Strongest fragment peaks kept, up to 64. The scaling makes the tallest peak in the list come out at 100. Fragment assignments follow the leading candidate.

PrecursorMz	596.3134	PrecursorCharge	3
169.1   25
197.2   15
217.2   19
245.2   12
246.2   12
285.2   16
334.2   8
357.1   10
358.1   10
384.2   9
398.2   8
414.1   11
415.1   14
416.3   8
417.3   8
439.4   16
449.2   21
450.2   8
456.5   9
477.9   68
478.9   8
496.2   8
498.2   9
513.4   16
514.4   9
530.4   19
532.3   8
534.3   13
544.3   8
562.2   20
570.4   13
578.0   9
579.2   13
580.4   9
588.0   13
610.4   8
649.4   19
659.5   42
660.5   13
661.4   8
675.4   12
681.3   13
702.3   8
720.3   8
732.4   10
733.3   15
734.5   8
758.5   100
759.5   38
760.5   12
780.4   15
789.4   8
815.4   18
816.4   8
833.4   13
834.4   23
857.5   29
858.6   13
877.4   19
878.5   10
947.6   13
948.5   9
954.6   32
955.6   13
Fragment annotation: y2 = 246.2; b4 = 449.2; b4 iso1 = 450.2; y9^2+ = 477.9; y5-NH3 = 513.4; y5 = 530.4; b5-H2O = 544.3; b5 = 562.2; y6 = 659.5; y6 iso1 = 660.5; b6 = 675.4; b7 = 732.4; y7 = 758.5; y7 iso1 = 759.5; b8-H2O = 815.4; b8-H2O iso1 = 816.4; b8 = 833.4; y8 = 857.5; y8 iso1 = 858.6; y9 = 954.6; y9 iso1 = 955.6
Proposed peptide: DGEM(+15.99)IIGTPVVENAVVK
Confidence in the match: very high, 99%
Modified residues: oxidation on M4
Chemical formula: C77H131N19O27S
Calculated mass: 1785.9183 Da
Precursor mass error: +0.1 ppm
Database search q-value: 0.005
Stretches of unproven order: D1-M4, N13-V15, V16-K17

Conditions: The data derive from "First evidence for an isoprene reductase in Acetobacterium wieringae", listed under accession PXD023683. Recorded for this sample: organism: enrichment culture (Acetobacterium wieringae and Comamonas sp.); material: cells; medium: H2/bicarbonate minimal medium; treatment: isoprene; time: 10 days. Proteins were digested with trypsin. MS instrument: Orbitrap Fusion Lumos | fragmentation: HCD. Fragment tolerance: 0.5 m/z.